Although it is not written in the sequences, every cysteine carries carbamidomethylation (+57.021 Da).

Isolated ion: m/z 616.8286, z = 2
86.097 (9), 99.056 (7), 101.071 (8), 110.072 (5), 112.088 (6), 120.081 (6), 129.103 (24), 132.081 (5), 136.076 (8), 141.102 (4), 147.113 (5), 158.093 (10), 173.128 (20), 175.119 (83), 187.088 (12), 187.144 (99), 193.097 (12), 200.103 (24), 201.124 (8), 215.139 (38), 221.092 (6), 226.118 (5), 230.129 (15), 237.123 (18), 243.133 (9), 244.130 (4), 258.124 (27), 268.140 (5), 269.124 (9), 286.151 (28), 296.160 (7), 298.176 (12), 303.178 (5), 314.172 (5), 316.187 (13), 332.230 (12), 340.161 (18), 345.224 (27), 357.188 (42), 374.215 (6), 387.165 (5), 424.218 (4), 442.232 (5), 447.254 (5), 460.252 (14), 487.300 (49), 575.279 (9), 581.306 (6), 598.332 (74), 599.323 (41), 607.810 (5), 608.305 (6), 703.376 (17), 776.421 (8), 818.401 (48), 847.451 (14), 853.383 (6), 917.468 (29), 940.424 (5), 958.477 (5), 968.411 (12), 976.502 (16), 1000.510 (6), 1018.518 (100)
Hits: {"TITVDKDDGIR": "near certain, 99%"}
Modifications: none; Formula: C51H89N15O20; Calculated mass: 1231.6408 Da; Explained intensity: 48%; Cleavages seen: 8 of 10; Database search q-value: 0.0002; Source protein: 3-ketoacyl-CoA thiolase (BJF96_g2955, A0A2J8E927); Position in protein: 234-244; Order not fixed by the main ion series: T1-I2, G9-I10
Peak assignments: 1018.518: y9 | 187.144: a2 | 175.119: y1 | 818.401: y7 | 215.139: b2 | 917.468: y8 | 345.224: y3 | 173.128: internal-TV-CO | 703.376: y6 | 460.252: y4 | 316.187: b3 | 298.176: b3-H2O | 158.093: y1-NH3 | 575.279: y5 | 86.097: imm L/I | 201.124: internal-TV | 1000.510: y9-H2O | 112.088: imm R-NH3 | 244.130: internal-DK

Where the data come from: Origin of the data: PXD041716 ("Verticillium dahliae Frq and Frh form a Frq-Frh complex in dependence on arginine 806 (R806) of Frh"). This sample is of Verticillium dahliae JR2 origin. Experimental condition: strain: JR2; material: mycelium; medium: simulated xylem medium; time: 2 days; extract: GFP pull-down eluate. Protease used: trypsin. The instrument in this experiment was Q Exactive HF. Charge deconvolution was applied to those fragments whose charge was readable.